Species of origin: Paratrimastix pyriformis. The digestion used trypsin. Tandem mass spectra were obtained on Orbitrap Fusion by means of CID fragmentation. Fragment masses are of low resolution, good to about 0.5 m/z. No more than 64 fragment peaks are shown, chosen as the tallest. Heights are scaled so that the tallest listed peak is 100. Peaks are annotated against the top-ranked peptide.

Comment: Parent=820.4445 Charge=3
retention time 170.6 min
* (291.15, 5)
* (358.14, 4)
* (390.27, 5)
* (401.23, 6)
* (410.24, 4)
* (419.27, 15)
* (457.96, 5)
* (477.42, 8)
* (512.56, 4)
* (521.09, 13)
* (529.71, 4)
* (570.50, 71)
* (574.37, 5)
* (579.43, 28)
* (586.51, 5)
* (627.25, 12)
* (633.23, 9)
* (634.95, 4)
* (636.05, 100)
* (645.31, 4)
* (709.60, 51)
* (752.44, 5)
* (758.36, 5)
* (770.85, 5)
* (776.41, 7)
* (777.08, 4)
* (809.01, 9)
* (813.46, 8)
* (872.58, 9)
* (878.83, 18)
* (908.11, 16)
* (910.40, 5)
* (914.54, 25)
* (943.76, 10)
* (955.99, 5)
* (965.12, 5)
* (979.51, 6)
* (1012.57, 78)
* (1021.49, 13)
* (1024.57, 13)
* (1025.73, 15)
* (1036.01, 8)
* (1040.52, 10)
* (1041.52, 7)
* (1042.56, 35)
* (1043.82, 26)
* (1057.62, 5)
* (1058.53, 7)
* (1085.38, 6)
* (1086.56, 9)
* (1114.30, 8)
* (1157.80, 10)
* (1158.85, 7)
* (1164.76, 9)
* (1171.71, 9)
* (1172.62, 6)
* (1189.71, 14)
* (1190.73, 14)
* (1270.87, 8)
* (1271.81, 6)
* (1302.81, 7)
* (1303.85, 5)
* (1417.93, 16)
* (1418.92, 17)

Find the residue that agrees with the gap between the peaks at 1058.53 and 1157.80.
The step is 99.27; valine (V) has residue mass 99.07 and matches it.

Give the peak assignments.
291.15  y3
358.14  b1
401.23  y4-18
419.27  y4
579.43  b9(2+)
627.25  b4 or b10-18(2+)
633.23  y6
636.05  b10(2+)
709.60  b11(2+)
813.46  b5
878.83  b14(2+)
914.54  b6
1021.49  b17(2+)
1024.57  y10-18
1040.52  b8-18
1042.56  y10
1058.53  b8
1085.38  b18(2+)
1157.80  b9
1158.85  b9 13C
1171.71  y11-18
1172.62  y11-18 13C
1189.71  y11
1270.87  b10
1271.81  b10 13C
1302.81  y12
1303.85  y12 13C
1417.93  b11
1418.92  b11 13C

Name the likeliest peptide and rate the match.
[TMT6plex]-QPTAWTGSVLFPQIATLQGTN
Assignment confidence: confident, 99%

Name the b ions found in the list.
b1, b5, b6, b8, b9, b10, b11, b14, b17 and b18.

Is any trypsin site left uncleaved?
No missed cleavages.

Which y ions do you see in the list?
y3, y4, y6, y10, y11 and y12.